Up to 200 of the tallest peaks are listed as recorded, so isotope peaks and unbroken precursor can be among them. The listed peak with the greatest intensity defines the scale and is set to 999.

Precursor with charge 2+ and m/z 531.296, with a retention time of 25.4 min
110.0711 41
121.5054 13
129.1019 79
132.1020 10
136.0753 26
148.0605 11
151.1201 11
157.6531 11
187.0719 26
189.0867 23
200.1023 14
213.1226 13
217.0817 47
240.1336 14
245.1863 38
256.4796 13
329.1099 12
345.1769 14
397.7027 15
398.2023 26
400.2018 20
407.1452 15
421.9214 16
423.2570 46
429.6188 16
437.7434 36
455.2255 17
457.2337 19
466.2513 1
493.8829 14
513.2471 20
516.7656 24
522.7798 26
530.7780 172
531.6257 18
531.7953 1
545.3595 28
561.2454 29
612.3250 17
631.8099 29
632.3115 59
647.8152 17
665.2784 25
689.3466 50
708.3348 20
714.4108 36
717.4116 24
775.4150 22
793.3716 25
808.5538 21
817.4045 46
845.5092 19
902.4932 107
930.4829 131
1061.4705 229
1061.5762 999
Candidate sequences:
* SEKDTKQIL 99%
Chemical formula: C45H80N12O17
Theoretical neutral mass: 1060.5764 Da
Intensity explained: 58%
Bond coverage: 6 of 8
Protein: RuvB-like 2 (RUVBL2, Q9Y230)
Protein's organism: Homo sapiens
Observed mass: 1060.577 Da
Assignments:
- y1, 132.1020
- a2, 189.0867
- b2, 217.0817
- y2, 245.1863
- b3, 345.1769
- b7-H2O++, 400.2018
- y7++, 423.2570
- b8-NH3++, 457.2337
- parent-NH3++, 522.7798
- b5, 561.2454
- b6, 689.3466
- y6, 717.4116
- b7, 817.4045
- y7, 845.5092
- a8, 902.4932
- b8, 930.4829
- parent, 1061.5762

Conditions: Organism of origin: Homo sapiens. No enzymatic digestion preceded the measurement of these peptides. The measurements were made on LTQ FT.